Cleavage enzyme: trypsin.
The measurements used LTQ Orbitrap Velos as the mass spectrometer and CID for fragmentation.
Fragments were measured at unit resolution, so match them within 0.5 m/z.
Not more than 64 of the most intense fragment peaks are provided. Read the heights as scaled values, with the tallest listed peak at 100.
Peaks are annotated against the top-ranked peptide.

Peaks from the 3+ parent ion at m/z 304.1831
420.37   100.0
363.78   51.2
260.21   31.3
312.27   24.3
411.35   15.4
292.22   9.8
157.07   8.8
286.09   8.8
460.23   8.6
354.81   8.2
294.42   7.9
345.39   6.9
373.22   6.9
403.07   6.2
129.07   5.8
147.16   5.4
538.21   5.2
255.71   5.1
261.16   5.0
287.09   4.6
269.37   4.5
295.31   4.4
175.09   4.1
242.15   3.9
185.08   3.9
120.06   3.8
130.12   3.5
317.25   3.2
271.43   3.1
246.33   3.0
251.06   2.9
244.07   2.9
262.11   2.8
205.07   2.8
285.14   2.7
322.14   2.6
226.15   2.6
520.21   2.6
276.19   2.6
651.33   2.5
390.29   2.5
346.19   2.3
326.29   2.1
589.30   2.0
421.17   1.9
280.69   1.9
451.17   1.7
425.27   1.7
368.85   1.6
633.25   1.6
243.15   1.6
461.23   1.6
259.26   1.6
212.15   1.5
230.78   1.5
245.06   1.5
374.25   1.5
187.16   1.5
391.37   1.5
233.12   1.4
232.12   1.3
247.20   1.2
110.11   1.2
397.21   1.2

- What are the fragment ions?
  147.16 y1, 260.21 y2, 373.22 y3, 460.23 y4, 589.30 y5, 363.78 y6^2, 420.37 y7^2, 185.08 b2, 322.14 b3, 226.15 b4^2, 538.21 b5, 651.33 b6, 129.07 y1-H2O, 242.15 y2-H2O, 286.09 y5-H2O^2, 354.81 y6-H2O^2, 411.35 y7-H2O^2, 520.21 b5-H2O, 157.07 a2, 374.25 y3 M+1, 461.23 y4 M+1

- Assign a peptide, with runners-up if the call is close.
  ALHESIIK
Conf.: very high, 99%